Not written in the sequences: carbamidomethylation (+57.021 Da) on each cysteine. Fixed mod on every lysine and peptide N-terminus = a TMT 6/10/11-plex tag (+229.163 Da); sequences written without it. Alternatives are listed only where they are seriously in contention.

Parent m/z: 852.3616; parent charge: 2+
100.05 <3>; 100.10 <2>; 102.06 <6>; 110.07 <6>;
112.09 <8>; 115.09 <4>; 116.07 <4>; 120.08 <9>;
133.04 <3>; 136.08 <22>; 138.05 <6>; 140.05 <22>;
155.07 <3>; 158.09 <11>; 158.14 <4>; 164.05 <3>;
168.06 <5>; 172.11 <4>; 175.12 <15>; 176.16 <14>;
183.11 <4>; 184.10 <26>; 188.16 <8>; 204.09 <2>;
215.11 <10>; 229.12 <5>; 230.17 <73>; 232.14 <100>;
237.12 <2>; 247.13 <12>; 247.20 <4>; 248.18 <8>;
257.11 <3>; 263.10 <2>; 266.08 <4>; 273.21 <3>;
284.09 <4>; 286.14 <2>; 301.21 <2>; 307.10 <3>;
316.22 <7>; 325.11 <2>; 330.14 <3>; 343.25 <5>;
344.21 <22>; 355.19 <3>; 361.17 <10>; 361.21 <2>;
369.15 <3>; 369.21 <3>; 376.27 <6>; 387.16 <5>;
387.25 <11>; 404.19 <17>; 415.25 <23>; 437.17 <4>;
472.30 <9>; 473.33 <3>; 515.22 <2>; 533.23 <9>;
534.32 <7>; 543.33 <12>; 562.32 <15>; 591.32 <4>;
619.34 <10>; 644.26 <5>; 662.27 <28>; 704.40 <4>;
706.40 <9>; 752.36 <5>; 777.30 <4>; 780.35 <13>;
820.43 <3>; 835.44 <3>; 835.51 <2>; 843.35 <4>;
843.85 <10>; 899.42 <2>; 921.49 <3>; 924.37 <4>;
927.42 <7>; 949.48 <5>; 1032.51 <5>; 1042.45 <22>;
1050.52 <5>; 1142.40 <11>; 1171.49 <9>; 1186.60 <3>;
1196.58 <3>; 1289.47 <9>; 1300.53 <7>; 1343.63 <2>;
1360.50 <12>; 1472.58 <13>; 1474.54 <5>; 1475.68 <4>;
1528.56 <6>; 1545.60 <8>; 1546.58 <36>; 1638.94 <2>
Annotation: no assignments
Peptide call: no peptide assigned
Precursor neutral mass: 1702.709 Da

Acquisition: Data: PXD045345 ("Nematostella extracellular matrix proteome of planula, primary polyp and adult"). The material is from Nematostella vectensis. Sample details: material: decellularized mesoglea (extracellular matrix). Digest: trypsin. The spectra were recorded on Q Exactive.